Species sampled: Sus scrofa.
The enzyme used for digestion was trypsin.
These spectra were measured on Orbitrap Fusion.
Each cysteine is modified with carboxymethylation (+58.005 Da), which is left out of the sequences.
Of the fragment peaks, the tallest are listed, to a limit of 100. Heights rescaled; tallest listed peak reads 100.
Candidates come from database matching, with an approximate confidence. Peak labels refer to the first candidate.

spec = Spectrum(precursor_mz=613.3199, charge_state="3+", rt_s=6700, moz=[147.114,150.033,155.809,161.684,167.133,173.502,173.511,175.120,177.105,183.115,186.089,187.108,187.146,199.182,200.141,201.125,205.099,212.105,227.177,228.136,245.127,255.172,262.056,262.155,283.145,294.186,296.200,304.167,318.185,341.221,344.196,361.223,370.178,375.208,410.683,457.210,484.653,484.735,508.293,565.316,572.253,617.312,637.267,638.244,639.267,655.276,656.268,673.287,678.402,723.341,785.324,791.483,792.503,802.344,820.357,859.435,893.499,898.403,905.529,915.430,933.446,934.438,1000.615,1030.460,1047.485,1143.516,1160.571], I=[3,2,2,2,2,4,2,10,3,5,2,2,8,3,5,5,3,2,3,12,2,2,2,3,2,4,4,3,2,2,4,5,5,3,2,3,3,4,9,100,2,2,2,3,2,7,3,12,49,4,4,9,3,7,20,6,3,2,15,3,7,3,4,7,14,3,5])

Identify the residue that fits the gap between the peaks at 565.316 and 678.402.
For a gap of 113.086, the match is leucine or isoleucine (L/I), with residue mass 113.084.

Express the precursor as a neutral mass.
(m/z − 1.00728) × 3 = 1836.938 Da.

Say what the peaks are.
175.120 y1 | 177.105 internal GF-CO | 186.089 internal NA | 187.108 internal VS | 199.182 internal LI-CO | 200.141 internal LN-CO | 205.099 internal GF | 212.105 internal PN | 227.177 internal LI | 228.136 internal LN | 245.127 y2-NH3 | 262.155 y2 | 283.145 internal PNA | 304.167 internal GFV | 318.185 internal IGF | 341.221 internal LNL | 344.196 y3-NH3 | 361.223 y3 | 370.178 b4 | 375.208 internal FLN | 457.210 b5 | 508.293 y4 | 565.316 y5 | 655.276 b7-H2O | 656.268 b7-NH3 | 673.287 b7 | 678.402 y6 | 791.483 y7 | 802.344 b8-H2O | 820.357 b8 | 905.529 y8 | 915.430 b9-H2O | 933.446 b9 | 1000.615 y9-H2O | 1030.460 b10-NH3 | 1047.485 b10 | 1160.571 b11

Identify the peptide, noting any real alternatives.
SPNASSEFLNLIGFVSR
How sure: 0.99
Not ruled out: none

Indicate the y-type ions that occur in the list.
y1, y2, y3, y4, y5, y6, y7 and y8.

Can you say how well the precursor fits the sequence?
+0.5 ppm, based on a calculated m/z of 613.3196.

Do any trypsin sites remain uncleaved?
No.

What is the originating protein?
Biliverdin reductase A (BLVRA, A0A4X1UGZ2), residues 171 to 187 (shared; other genes: 15).